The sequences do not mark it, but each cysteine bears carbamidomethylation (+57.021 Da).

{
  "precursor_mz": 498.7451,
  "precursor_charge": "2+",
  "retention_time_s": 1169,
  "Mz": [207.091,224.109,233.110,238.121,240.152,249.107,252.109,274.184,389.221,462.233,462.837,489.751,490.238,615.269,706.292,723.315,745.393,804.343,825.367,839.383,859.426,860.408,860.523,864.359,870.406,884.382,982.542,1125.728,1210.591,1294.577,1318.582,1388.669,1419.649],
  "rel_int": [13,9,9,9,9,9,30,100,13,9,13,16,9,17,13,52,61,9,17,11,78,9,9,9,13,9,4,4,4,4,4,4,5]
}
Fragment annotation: {"274.184": "y2", "389.221": "y3", "745.393": "y6", "859.426": "y7", "252.109": "b2", "723.315": "b6", "615.269": "y5-NH3", "238.121": "b4-H2O^2", "706.292": "b6-NH3", "489.751": "parent-H2O^2", "490.238": "parent-NH3^2"}
Peptide call: HNLQDDVR
Confidence: very likely
Alternatives: n/a
Formula: C40H65N15O15; Monoisotopic mass: 995.4785 Da; Precursor error: -2.8 ppm; Intensity explained: 68%; Backbone bonds with an ion: 4 of 7; Order not fixed by the main ion series: L3-D5, V7-R8

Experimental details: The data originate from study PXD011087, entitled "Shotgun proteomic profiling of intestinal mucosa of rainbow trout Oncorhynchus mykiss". Sample source (organism): Oncorhynchus mykiss. The enzyme used for digestion was trypsin. Instrument: TripleTOF 5600.